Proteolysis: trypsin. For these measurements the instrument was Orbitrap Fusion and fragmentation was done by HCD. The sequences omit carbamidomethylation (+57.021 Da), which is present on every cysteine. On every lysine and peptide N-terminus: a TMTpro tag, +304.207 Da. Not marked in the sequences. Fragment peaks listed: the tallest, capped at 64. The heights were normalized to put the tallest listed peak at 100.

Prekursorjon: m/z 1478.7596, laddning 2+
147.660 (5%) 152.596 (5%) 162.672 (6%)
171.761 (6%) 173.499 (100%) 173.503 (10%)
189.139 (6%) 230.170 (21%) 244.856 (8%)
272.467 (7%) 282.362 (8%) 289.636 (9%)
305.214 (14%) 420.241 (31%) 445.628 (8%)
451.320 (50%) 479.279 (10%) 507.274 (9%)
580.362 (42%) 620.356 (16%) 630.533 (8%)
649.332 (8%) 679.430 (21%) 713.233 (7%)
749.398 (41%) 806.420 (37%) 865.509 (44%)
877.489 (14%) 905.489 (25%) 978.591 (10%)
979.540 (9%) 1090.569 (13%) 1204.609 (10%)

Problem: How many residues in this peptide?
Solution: It contains 23 residues.

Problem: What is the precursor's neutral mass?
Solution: It comes to 2955.505 Da, via (m/z − 1.00728) × 2.

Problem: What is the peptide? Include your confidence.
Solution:
1. DSLEGVGQGGPGAEEGSFIWVEK	0.99

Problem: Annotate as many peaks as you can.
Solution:
305.214,cleaved tag
420.241,b(1)
451.320,y(1)
479.279,a(2)
507.274,b(2)
580.362,y(2)
620.356,b(3)
679.430,y(3)
749.398,b(4)
806.420,b(5)
865.509,y(4)
877.489,a(6)
905.489,b(6)
978.591,y(5)
1090.569,b(8)
1204.609,b(10)

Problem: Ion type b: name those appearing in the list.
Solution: b1, b2, b3, b4, b5, b6, b8 and b10.

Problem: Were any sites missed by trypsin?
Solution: No missed cleavages.